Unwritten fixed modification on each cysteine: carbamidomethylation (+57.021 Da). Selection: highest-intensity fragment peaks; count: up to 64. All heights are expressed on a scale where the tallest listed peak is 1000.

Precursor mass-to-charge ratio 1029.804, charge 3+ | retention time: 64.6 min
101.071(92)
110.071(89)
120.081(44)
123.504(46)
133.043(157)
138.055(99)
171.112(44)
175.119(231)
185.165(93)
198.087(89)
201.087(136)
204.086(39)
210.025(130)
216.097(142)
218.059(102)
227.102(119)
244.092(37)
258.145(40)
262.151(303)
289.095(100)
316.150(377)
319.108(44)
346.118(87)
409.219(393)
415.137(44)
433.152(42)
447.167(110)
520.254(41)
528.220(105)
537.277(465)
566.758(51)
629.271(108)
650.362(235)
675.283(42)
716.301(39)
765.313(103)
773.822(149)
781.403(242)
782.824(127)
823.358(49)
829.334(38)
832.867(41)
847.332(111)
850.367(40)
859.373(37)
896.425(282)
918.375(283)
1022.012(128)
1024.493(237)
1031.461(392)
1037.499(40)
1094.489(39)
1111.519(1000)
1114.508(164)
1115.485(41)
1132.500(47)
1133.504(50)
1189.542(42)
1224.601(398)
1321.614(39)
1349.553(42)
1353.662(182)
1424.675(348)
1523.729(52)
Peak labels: 175.12 is y1 +R, 262.15 is y2 +S, 409.22 is y3 +F, 537.28 is y4 +Q, 650.36 is y5 +I, 781.40 is y6 +M, 896.43 is y7 +D, 1024.49 is y8 +Q, 1111.52 is y9 +S, 1224.60 is y10 +I, 1353.66 is y11 +E, 1424.68 is y12 +A, 244.09 is b2 +NE, 528.22 is b4 +FH, 629.27 is b5 +T, 716.30 is b6 +S, 847.33 is b7 +M, 918.38 is b8 +A, 1031.46 is b9 +L, 1132.50 is b10 +T, 566.76 is b10^2, 1189.54 is b11 +G, 1349.55 is b12 +C, 675.28 is b12^2, 782.82 is b14^2 +QS, 520.25 is y4-NH3, 1094.49 is y9-NH3, 829.33 is b7-H2O, 1114.51 is b10-H2O, 1115.49 is b10-NH3, 773.82 is b14-H2O^2, 823.36 is b15-H2O^2, 859.37 is b16-NH3^2, 216.10 is a2, 171.11 is internal VA, 201.09 is internal AE, 218.06 is internal GC, 258.15 is internal SVA, 289.10 is internal CQ, 319.11 is internal TGC, 346.12 is internal GCQ, 433.15 is internal GCQS, 447.17 is internal TGCQ, 101.07 is immonium Q, 110.07 is immonium H, 120.08 is immonium F, 133.04 is immonium C(cam), 1133.50 is b10+i
Likeliest peptide: NEFHTSMALTGCQSVAEISQDMIQFSR
Chance of being right: 0.99
Modified residues: only the fixed ones | Chemical formula: C129H203N37O45S3 | Calculated mass: 3086.3896 Da | Source protein: FMN hydroxy acid dehydrogenase domain-containing protein (HAO2, A0ABI8A0C7) | Location: 349-375 | Species: Felis catus | Neutral mass: 3086.390 Da

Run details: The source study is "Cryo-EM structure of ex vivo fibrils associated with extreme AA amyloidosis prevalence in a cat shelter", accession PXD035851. The sample is from Felis catus. Enzyme: trypsin. Peptides were fragmented with HCD and the spectra were recorded on Q Exactive.